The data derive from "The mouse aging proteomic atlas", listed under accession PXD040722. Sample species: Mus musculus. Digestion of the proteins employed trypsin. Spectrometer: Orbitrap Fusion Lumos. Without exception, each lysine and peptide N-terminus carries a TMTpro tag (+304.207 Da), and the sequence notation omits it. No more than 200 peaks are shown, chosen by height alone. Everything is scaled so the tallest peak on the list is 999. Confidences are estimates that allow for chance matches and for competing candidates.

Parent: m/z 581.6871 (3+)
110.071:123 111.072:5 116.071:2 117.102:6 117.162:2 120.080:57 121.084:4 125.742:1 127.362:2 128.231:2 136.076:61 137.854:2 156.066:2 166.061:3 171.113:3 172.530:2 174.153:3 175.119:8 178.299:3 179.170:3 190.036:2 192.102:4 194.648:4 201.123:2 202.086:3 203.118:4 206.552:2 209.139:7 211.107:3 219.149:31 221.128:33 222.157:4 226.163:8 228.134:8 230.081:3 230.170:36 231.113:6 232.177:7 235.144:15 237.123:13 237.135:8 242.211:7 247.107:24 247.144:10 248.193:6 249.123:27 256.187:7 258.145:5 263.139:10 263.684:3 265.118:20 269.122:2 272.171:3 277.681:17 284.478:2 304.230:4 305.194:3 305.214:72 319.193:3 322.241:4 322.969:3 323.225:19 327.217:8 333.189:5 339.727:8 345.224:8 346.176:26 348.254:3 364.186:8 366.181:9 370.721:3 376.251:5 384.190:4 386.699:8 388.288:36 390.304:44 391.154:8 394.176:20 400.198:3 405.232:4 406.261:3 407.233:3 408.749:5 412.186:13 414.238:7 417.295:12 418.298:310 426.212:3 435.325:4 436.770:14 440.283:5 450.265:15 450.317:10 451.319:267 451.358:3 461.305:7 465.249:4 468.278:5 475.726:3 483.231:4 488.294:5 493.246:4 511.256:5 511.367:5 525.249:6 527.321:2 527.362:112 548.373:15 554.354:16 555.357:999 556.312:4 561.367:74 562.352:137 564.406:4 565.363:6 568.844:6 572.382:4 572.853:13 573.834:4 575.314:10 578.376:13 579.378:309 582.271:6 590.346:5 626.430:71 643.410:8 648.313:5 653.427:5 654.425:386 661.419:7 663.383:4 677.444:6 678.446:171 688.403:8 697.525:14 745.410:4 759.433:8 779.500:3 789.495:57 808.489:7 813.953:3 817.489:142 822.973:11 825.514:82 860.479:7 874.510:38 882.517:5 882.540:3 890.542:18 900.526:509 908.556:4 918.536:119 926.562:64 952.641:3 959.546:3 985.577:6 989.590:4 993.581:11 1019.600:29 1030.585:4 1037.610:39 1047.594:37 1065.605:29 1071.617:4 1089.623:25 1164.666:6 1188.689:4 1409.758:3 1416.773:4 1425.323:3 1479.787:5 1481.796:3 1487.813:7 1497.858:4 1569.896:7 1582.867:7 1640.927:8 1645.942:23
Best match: IHVYTFVQK [very strong]
Modified residues: only the fixed ones
Formula: C71[13C]14H133N15[15N]4O19
Calculated mass: 1742.0376 Da
Precursor mass error: +1.1 ppm
Intensity explained: 85%
Bond coverage: 8 of 8
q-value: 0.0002
Source protein: Ectonucleoside triphosphate diphosphohydrolase 5 (Entpd5, Q9WUZ9)
Order not shown by the fragments: none
Matched peaks: immonium H (110.071) | immonium F (120.080) | immonium F 13C (121.084) | immonium Y (136.076) | HV-CO internal (209.139) | FV-CO internal (219.149) | TF-CO internal (221.128) | y1(2+) (226.163) | VQ internal (228.134) | TF-H2O internal (231.113) | VY-CO internal (235.144) | YT-CO internal (237.123) | HV internal (237.135) | YT-H2O internal (247.107) | FV internal (247.144) | TF internal (249.123) | VY internal (263.139) | YT internal (265.118) | intact tag (305.214) | y3(2+) (339.727) | VYT-H2O internal (346.176) | VYT internal (364.186) | a1 (390.304) | YTF-H2O internal (394.176) | HVY internal (400.198) | YTF internal (412.186) | b1 (418.298) | y1 (451.319) | VYTF internal (511.256) | a2 (527.362) | b2 (555.357) | y2-H2O (561.367) | y2-NH3 (562.352) | b7-H2O(2+) (573.834) | y2 (579.378) | a3 (626.430) | b3 (654.425) | y3-NH3 (661.419) | y8(2+) (663.383) | y3 (678.446) | a4 (789.495) | y4-NH3 (808.489) | b4 (817.489) | y4 (825.514) | a5 (890.542) | b5-H2O (900.526) | y5-H2O (908.556) | b5 (918.536) | y5 (926.562) | a6 (1037.610) | b6-H2O (1047.594) | b6 (1065.605) | y6-H2O (1071.617) | y6 (1089.623) | b7 (1164.666) | y7 (1188.689)